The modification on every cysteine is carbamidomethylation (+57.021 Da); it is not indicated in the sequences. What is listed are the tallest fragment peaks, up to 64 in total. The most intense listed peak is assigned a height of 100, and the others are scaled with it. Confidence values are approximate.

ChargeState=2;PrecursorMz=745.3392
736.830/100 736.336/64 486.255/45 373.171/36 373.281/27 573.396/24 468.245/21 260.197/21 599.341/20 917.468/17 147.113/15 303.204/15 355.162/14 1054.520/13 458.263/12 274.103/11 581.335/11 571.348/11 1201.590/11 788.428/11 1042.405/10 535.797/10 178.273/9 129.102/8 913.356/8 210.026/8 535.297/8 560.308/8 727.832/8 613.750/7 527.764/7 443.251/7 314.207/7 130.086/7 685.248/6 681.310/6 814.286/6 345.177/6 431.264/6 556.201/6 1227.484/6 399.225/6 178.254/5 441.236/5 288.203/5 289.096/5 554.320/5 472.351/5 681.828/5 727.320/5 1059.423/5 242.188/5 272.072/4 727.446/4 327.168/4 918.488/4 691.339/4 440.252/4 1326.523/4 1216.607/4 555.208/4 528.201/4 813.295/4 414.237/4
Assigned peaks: y1 +K = 147.113, y3 +GV = 303.204, y4 +Q = 431.264, y5 +E = 560.308, y7 +EV = 788.428, y8 +E = 917.468, y9 +H = 1054.520, y9++ = 527.764, y10 +F = 1201.590, y11++ +C = 681.310, b2 +QC = 289.096, b8 = 1059.423, y1-H2O = 129.102, y1-NH3 = 130.086, y4-NH3 = 414.237, b2-NH3 = 272.072, b4-H2O = 555.208, b4-NH3 = 556.201, b5-NH3 = 685.248, b6-H2O = 813.295, b6-NH3 = 814.286, b7-NH3 = 913.356, b8-NH3 = 1042.405, b10-NH3 = 1227.484, b10-H2O++ = 613.750, b11-NH3 = 1326.523, parent-H2O++ = 736.336, parent-NH3++ = 736.830
ID: QCFHEEVEQGVK
Match confidence: 99%
PTMs: only the fixed ones | Monoisotopic mass: 1488.6667 Da | From protein: Transmembrane emp24 domain-containing protein 3 (Tmed3, Q78IS1) | Position in protein: 43-54 | Measured neutral mass: 1488.664 Da | Order taken from the database: E6-V7, G10-V11

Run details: This sample is of Mus musculus origin. Experimental condition: material: testis; time: 4 weeks postnatal; extract: 80S ribosome (monosome) proteins. The protease used was trypsin. Spectra from Orbitrap Fusion Lumos, fragmentation method HCD.